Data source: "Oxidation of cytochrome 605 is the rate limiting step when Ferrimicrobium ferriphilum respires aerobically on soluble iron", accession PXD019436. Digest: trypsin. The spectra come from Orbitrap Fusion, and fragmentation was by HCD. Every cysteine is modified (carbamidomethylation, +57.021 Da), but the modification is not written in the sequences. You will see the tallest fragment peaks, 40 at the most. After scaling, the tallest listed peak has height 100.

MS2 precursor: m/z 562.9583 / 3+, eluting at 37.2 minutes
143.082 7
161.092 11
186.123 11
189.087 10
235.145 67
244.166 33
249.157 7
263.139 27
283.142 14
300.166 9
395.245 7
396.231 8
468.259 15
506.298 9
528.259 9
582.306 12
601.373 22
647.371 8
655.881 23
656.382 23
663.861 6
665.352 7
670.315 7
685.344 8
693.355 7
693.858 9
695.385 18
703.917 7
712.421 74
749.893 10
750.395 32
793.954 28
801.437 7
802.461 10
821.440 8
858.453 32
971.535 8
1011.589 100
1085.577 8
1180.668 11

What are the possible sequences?
STIGGWNLYINPHSK 0.99

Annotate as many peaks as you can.
y4 (468.259), y5 (582.306), y6 (695.385), y7 (858.453), y8 (971.535), y9 (1085.577), y12^2 (693.355), y13^2 (749.893), b2 (189.087), y5-17^2 (283.142), a2 (161.092), y12^2 isotope (693.858)

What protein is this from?
Putative ABC transporter-binding protein (FEAC_27220, A0A0D8FQH5), residues 325 to 339.